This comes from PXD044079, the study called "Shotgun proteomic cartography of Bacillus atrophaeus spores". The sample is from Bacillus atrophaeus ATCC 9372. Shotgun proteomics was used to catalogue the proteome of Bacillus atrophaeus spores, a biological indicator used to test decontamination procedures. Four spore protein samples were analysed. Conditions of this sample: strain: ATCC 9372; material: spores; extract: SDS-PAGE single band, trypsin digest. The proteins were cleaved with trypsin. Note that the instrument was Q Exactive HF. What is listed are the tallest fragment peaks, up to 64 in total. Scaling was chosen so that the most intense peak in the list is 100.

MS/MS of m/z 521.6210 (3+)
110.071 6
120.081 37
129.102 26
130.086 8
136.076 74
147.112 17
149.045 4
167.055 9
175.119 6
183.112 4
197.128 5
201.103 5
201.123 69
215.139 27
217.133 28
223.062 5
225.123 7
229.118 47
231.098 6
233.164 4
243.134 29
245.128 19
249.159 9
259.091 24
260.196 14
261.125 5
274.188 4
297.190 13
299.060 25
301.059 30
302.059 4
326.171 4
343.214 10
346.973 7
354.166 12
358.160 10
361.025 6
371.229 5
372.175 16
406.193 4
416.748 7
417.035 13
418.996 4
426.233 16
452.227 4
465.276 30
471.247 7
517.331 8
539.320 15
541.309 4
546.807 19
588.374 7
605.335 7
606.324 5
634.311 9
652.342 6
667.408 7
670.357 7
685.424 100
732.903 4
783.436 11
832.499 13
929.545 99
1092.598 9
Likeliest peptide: VEELYPFPAKEIK
Conf.: very high, 99%
Mods: none; Elemental formula: C75H115N15O21; Theoretical neutral mass: 1561.8392 Da; Explained intensity: 83%; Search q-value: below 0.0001; Protein's organism: Bacillus atrophaeus; Neutral mass: 1561.841 Da
Ions assigned: imm. F 120.081 | y1-H2O 129.102 | y1-NH3 130.086 | imm. Y 136.076 | y1 147.112 | a2 201.123 | int(EL-CO) 215.139 | int(PF-CO) 217.133 | int(EL-H2O) 225.123 | b2 229.118 | int(EE-CO) 231.098 | int(EL) 243.134 | int(PF) 245.128 | int(EE) 259.091 | y2 260.196 | int(YP) 261.125 | int(PAK) 297.190 | y6^2 343.214 | int(EEL-H2O) 354.166 | b3 358.160 | y3-H2O 371.229 | int(EEL) 372.175 | int(ELY) 406.193 | y7^2 416.748 | int(PAKE) 426.233 | y8^2 465.276 | b4 471.247 | y4 517.331 | int(PAKEI) 539.320 | int(PFPAK) 541.309 | y9^2 546.807 | y5 588.374 | b5 634.311 | b11^2 652.342 | y6-H2O 667.408 | int(PFPAKE) 670.357 | y6 685.424 | y7 832.499 | y8 929.545 | y9 1092.598